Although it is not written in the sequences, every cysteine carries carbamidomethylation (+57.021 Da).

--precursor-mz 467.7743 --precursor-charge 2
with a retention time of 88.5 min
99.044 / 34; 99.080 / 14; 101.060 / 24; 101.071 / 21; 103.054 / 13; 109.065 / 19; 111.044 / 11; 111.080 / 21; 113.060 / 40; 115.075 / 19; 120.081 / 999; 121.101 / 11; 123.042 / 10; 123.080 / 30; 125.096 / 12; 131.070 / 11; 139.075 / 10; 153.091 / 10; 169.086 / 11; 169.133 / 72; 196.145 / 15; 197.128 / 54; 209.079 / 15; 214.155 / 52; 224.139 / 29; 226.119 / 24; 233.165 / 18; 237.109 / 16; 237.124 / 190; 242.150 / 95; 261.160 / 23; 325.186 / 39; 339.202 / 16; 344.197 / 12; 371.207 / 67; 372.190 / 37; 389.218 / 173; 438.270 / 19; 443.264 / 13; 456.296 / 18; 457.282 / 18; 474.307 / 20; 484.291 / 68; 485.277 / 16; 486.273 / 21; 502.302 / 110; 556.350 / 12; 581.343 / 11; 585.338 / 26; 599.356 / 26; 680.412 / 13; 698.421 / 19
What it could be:
  QIFIPVFA, probability 99%
Chemical formula: C48H71N9O10
Intensity explained: 80%
Bonds covered: 5 of 7
Observed mass: 933.534 Da
Stretches of unproven order: Q1-I2, F7-A8
Fragment matches: {"y2 +FA": 237.124, "b2 +QI": 242.150, "b3 +F": 389.218, "b4 +I": 502.302, "b5 +P": 599.356, "b6 +V": 698.421, "b2-H2O": 224.139, "b3-H2O": 371.207, "b3-NH3": 372.190, "b4-H2O": 484.291, "b4-NH3": 485.277, "b5-H2O": 581.343, "b6-H2O": 680.412, "a1": 101.071, "a2": 214.155, "a4": 474.307, "PV-CO internal": 169.133, "PV internal": 197.128, "IF-CO internal": 233.165, "IF internal": 261.160, "PVF internal": 344.197, "FIPV internal": 457.282, "imm. F": 120.081}

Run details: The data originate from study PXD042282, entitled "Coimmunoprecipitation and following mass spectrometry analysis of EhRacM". Sample origin: Entamoeba histolytica HM-1:IMSS. Recorded for this sample: strain: HM-1:IMSS; material: trophozoites; genotype: HA-EhRacM overexpression; treatment: DSP crosslinking; medium: BIS medium; extract: anti-HA co-immunoprecipitation eluate. The digest was prepared with trypsin. The measurements were made on Orbitrap Fusion Lumos.